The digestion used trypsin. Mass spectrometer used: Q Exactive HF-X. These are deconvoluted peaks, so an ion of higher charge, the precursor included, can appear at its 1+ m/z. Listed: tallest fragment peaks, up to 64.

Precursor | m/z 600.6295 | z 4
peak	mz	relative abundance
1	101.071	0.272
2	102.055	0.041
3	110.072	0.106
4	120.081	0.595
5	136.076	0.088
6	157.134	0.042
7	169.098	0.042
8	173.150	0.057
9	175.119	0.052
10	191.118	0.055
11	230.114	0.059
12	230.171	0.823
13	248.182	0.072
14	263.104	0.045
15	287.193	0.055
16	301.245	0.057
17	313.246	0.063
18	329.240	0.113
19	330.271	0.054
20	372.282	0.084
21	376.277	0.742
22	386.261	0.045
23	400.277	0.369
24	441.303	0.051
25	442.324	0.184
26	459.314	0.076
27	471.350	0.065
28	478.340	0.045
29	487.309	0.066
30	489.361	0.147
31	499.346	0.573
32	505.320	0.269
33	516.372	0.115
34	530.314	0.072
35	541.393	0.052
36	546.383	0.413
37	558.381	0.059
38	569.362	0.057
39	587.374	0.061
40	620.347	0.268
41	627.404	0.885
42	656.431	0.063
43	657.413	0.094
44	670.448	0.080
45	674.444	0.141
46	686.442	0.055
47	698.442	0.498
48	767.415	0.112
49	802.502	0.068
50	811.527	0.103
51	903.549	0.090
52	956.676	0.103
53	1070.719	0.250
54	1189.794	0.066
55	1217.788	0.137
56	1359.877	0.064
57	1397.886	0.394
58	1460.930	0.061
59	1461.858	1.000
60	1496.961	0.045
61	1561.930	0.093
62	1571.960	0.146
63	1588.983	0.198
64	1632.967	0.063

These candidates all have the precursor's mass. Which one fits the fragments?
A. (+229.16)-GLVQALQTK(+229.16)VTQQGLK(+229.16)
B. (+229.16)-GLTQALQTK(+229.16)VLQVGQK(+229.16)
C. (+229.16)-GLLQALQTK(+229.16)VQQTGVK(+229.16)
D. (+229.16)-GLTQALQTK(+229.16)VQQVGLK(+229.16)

A; (+229.16)-GLVQALQTK(+229.16)VTQQGLK(+229.16). A count of matched b and y ions gives 17 for A, 3 for B, 3 for C and 5 for D.

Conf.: 0.99
What each peak is:
m/z 627.404: b4
m/z 230.171: whole tag
m/z 376.277: y1
m/z 499.346: b3
m/z 698.442: b5
m/z 546.383: y3
m/z 1397.886: b9
m/z 400.277: b2
m/z 101.071: imm(Q)
m/z 1588.983: y10
m/z 489.361: y2
m/z 1571.960: y10-NH3
m/z 674.444: y4
m/z 811.527: b6
m/z 657.413: y4-NH3
m/z 903.549: y6
m/z 372.282: a2
m/z 670.448: a5
m/z 459.314: int(TK(+229.16))
m/z 802.502: y5
m/z 471.350: a3
m/z 1359.877: y8
m/z 656.431: y4-H2O
m/z 587.374: int(QTK(+229.16))
m/z 1460.930: y9
m/z 230.114: int(QT)
m/z 558.381: int(TK(+229.16)V)
m/z 569.362: int(QTK(+229.16)-H2O)
m/z 287.193: b1
m/z 686.442: int(QTK(+229.16)V)
m/z 441.303: int(TK(+229.16)-H2O)
m/z 1496.961: b10